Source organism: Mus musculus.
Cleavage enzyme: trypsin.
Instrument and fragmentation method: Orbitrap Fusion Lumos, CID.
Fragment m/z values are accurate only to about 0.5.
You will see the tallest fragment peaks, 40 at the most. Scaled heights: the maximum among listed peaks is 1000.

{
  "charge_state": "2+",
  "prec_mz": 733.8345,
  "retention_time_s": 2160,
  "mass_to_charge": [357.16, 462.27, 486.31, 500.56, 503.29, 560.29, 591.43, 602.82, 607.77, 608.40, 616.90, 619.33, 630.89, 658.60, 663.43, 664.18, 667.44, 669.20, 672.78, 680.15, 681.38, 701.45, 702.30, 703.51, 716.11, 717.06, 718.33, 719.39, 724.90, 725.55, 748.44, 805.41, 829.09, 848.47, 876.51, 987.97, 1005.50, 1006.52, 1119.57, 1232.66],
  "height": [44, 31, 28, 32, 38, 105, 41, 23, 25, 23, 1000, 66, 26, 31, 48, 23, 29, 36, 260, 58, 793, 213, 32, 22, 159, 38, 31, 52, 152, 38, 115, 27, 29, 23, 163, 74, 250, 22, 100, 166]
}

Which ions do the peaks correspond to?
462.27 → y4
719.39 → y7
619.33 → b3
748.44 → b4
805.41 → b5
876.51 → b6
1005.50 → b7
1119.57 → b8
1232.66 → b9
701.45 → y7-H2O
724.90 → parent-H2O++
1006.52 → b7 13C

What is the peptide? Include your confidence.
[+229.1629]-M[+15.9949]NQEGAENLES
P(correct): 0.99

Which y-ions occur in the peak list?
y4 and y7.